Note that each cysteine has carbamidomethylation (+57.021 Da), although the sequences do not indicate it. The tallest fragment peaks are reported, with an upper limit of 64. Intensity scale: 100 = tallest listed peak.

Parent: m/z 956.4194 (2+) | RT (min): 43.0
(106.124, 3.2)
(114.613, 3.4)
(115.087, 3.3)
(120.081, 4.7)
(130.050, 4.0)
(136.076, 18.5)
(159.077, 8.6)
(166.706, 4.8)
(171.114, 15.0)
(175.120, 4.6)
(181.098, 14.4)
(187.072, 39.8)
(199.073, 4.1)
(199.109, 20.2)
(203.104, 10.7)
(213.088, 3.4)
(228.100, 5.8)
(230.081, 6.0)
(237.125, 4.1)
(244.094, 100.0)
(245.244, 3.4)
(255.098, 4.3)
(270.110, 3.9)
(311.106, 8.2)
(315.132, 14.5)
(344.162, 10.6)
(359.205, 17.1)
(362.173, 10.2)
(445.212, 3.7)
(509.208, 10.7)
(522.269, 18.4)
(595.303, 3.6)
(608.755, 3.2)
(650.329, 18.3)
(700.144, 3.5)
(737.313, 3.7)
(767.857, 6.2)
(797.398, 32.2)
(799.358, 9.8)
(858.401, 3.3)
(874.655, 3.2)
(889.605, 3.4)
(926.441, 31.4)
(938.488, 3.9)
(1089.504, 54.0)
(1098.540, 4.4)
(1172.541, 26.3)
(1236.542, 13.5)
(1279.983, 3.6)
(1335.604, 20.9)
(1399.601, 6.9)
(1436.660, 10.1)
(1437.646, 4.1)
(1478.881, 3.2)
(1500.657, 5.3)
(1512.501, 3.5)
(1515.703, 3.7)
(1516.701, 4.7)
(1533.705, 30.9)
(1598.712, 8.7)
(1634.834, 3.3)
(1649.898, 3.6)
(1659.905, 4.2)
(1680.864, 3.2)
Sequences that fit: {"DAGAPTYM[Oxidation]YEFQYRPS": "firm"}
Modified residues: oxidation on M8
Formula: C86H118N20O28S
Precursor error: +5.1 ppm
Explained intensity: 80%
From protein: Liver carboxylesterase 1 (CES1, P23141)
Taxon: Homo sapiens
Precursor neutral mass: 1910.824 Da
Residues the ladder does not order: D1-A2, P15-S16
Ion assignments:
ion	m/z
imm F	120.08
imm Y	136.08
a2+	159.08
PT-CO internal	171.11
PT-H2O internal	181.10
b2+	187.07
PT internal	199.11
y2+	203.10
b3+	244.09
YM[Oxidation] internal	311.11
b4+	315.13
PTY-H2O internal	344.16
y3+	359.21
PTY internal	362.17
PTYM[Oxidation] internal	509.21
y4+	522.27
FQYR internal	595.30
y5+	650.33
y6+	797.40
y12++	799.36
y7+	926.44
y8+	1089.50
y9-CH4SO+	1172.54
y9+	1236.54
y10-CH4SO+	1335.60
y10+	1399.60
y11-CH4SO+	1436.66
y11+	1500.66
y12-CH4SO+	1533.71

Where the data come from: The origin of the sample is Homo sapiens. Ions fragmented via HCD.